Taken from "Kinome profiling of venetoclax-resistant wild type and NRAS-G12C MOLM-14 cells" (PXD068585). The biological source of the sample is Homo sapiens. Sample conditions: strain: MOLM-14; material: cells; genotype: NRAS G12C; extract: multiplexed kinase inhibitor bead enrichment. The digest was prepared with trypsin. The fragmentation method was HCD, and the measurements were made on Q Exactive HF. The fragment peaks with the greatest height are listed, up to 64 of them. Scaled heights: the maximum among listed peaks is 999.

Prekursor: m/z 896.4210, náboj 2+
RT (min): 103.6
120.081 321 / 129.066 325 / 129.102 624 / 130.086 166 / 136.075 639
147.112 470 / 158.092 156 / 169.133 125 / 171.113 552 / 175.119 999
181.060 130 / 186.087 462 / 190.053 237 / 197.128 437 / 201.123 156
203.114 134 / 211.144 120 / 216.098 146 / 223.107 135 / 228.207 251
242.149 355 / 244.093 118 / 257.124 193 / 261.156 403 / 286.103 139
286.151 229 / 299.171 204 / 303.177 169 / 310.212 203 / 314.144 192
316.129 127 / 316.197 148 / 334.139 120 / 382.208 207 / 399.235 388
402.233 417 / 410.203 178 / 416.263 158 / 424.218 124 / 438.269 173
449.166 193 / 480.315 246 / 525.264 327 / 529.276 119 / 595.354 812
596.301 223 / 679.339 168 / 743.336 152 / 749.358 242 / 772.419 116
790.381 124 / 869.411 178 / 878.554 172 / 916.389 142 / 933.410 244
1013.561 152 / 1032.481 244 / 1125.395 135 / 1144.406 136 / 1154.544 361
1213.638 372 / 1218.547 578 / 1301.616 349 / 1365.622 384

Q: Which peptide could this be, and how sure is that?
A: LGAGQFGEVW[+3.9949]M[+15.9949]ATYNK
Probability correct: 90%
Other possibilities: none in contention

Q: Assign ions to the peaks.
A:
136.075,imm. Y
129.102,y1-H2O
1218.547,y10
171.113,b2
147.112,y1
186.087,internal-GAG
261.156,y2
1365.622,y11
1154.544,y10-CH4SO
242.149,b3
1301.616,y11-CH4SO
525.264,y4
120.081,imm. F
933.410,y7
1032.481,y8
596.301,y5
299.171,b4
257.124,internal-AGQ
314.144,internal-GAGQ
869.411,y7-CH4SO
410.203,b5-NH3
679.339,y6-CH4SO
130.086,y1-NH3
743.336,y6
916.389,y7-NH3
316.129,internal-FGE-H2O
424.218,y3
334.139,internal-FGE

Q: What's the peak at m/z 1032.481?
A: The peak at m/z 1032.481 comes from y8, that is, the last 8 residues (VWMATYNK), charge 1+.

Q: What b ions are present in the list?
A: b2, b3 and b4.

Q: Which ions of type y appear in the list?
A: y1, y2, y3, y4, y5, y6, y7, y8, y10 and y11.

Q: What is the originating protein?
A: Tyrosine-protein kinase HCK (HCK, P08631), residues 268 to 283.